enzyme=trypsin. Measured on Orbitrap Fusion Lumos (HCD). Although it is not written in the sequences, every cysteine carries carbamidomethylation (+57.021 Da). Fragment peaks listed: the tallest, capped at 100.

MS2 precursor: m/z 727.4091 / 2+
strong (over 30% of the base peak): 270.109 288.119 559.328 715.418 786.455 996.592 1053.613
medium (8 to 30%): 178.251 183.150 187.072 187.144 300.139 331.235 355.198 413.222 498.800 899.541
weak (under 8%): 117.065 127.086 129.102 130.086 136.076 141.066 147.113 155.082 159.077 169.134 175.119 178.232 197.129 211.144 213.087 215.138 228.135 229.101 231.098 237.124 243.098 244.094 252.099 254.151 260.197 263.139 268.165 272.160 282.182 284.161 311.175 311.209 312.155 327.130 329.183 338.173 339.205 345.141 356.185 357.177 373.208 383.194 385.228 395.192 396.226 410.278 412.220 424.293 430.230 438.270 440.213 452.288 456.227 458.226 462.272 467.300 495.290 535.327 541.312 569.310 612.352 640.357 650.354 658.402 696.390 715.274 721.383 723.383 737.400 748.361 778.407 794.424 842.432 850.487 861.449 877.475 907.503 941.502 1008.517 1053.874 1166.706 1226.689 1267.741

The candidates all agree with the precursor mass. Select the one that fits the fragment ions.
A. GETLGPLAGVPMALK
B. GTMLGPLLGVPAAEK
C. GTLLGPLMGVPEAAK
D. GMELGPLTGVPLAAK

A, sequence GETLGPLAGVPMALK. Matched b and y fragment ions: 17 for A, 2 for B, 3 for C and 1 for D.

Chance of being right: 99%
Matched peaks: 147.113 -> y1, 260.197 -> y2, 331.235 -> y3, 462.272 -> y4, 559.328 -> y5, 658.402 -> y6, 715.418 -> y7, 786.455 -> y8, 899.541 -> y9, 996.592 -> y10, 498.800 -> y10++, 1053.613 -> y11, 1166.706 -> y12, 1267.741 -> y13, 187.072 -> b2, 288.119 -> b3, 458.226 -> b5, 129.102 -> y1-H2O, 130.086 -> y1-NH3, 270.109 -> b3-H2O, 383.194 -> b4-H2O, 440.213 -> b5-H2O, 650.354 -> b7-H2O, 721.383 -> b8-H2O, 778.407 -> b9-H2O, 877.475 -> b10-H2O, 159.077 -> a2, 430.230 -> a5, 127.086 -> internal GP-CO, 155.082 -> internal GP, 169.134 -> internal VP-CO, 183.150 -> internal PL-CO, 187.144 -> internal TL-CO, 197.129 -> internal VP, 211.144 -> internal PL, 213.087 -> internal ET-H2O, 215.138 -> internal TL, 228.135 -> internal AGV, 229.101 -> internal PM, 231.098 -> internal ET, 254.151 -> internal GVP, 268.165 -> internal LGP, 272.160 -> internal TLG, 282.182 -> internal PLA, 300.139 -> internal PMA, 339.205 -> internal GPLA, 413.222 -> internal PMAL, 438.270 -> internal PLAGV, 535.327 -> internal PLAGVP